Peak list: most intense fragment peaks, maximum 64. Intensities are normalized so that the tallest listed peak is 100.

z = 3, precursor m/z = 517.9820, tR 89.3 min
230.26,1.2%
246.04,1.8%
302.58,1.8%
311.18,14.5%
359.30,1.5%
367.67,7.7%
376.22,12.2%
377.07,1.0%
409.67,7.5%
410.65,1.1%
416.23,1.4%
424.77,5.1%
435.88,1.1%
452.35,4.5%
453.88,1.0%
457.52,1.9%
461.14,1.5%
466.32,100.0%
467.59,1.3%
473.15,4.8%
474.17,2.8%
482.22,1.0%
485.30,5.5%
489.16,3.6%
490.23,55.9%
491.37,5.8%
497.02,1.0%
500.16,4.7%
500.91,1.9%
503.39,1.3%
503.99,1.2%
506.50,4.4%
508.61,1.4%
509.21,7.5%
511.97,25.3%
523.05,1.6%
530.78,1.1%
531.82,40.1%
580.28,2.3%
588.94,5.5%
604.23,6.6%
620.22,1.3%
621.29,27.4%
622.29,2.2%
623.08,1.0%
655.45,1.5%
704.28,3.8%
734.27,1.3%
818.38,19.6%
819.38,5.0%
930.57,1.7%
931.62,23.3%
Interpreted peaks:
ion	m/z
y1 +K[TMT6plex]	376.22
y3 +MN	621.29
y3^2	311.18
y4^2 +I	367.67
y5^2 +N	424.77
b4	704.28
b5 +N	818.38
b5^2	409.67
b6 +I	931.62
b6^2	466.32
y3-NH3	604.23
y2 or b2	490.23
y7^2 or b7^2	531.82
precursor-H2O^3	511.97
y3+i	622.29
b5+i	819.38
Peptide: [TMT6plex]-FLTLNIMNK[TMT6plex]
Estimated probability: 99%
Next best: none close
Modifications: a TMT 6/10/11-plex tag on the N-terminus and a TMT 6/10/11-plex tag on K9
Elemental formula: C66[13C]8H124N14[15N]2O17S
Intensity explained: 81%
Bonds covered: 4 of 8
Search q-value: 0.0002
Source protein: Prolyl endopeptidase-like (Prepl, Q8C167)
Taxon: Mus musculus
Neutral mass: 1550.924 Da

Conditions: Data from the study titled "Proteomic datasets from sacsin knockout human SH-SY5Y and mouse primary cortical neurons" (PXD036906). Organism(s): Mus musculus. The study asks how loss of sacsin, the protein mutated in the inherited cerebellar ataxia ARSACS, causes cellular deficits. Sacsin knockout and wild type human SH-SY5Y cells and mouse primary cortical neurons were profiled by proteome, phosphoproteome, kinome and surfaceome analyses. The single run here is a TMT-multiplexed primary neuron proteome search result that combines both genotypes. The peptides come from proteins digested with trypsin. MS/MS fragmentation: CID. The fragment scans are low resolution (about ±0.5 m/z).